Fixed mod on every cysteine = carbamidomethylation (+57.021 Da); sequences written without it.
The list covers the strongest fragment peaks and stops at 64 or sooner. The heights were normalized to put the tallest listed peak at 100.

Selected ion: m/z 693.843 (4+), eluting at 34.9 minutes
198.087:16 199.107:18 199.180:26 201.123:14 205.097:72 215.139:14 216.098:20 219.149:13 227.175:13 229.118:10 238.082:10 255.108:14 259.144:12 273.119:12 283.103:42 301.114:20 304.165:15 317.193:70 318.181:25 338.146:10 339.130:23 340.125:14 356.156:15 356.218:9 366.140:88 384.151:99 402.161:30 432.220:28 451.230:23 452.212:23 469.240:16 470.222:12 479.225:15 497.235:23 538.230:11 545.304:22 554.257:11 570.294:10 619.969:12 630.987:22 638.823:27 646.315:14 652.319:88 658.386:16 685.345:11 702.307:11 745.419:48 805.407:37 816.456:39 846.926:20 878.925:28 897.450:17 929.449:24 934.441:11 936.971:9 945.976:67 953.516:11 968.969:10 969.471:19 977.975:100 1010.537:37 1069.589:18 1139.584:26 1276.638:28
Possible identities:
* EGNTIGFVPTM[+15.9949]GYLHEGHASLIDAAR	99%
Modified residues: oxidation on M11; Elemental formula: C121H186N34O39S; Explained intensity: 77%; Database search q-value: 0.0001; Protein: Pantothenate synthetase (panC, C7GCJ0); Protein positions: 20-45; Measured neutral mass: 2771.343 Da; Stretches of unproven order: E1-N3, I5-F7, G12-L14, A24-R26
Explained peaks: y18^2 at 977.975, b4-H2O at 384.151, y18^3 at 652.319, int(GF) at 205.097, y3 at 317.193, y18-CH4SO^2 at 945.976, y7 at 745.419, b3-H2O at 283.103, y8 at 816.456, y10 at 1010.537, y15^2 at 805.407, b4 at 402.161, y16^2 at 878.925, y4 at 432.220, y12 at 1276.638, y12^2 at 638.823, int(LI-CO) at 199.180, y11 at 1139.584, int(IGF) at 318.181, y17^2 at 929.449, b5-H2O at 497.235, y5 at 545.304, int(NT) at 216.098, b3 at 301.114, y16-CH4SO^2 at 846.926, y18-NH3^2 at 969.471, int(PT) at 199.107, b9-H2O at 897.450, y6 at 658.386, int(NT-H2O) at 198.087, int(GFV) at 304.165, int(TI) at 215.139, int(SL) at 201.123, int(LI) at 227.175, a3 at 273.119, y17^3 at 619.969, y9 at 953.516, y19^3 at 685.345, b6-H2O at 554.257, b7-NH3 at 702.307, int(ID) at 229.118, y11^2 at 570.294, y18-H2O^2 at 968.969

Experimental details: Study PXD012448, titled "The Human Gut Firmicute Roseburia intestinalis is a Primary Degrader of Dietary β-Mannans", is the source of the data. Taxonomy: Roseburia intestinalis L1-82. Peptides were generated by digestion with trypsin. Instrument used: Q Exactive. Fragmentation used: HCD.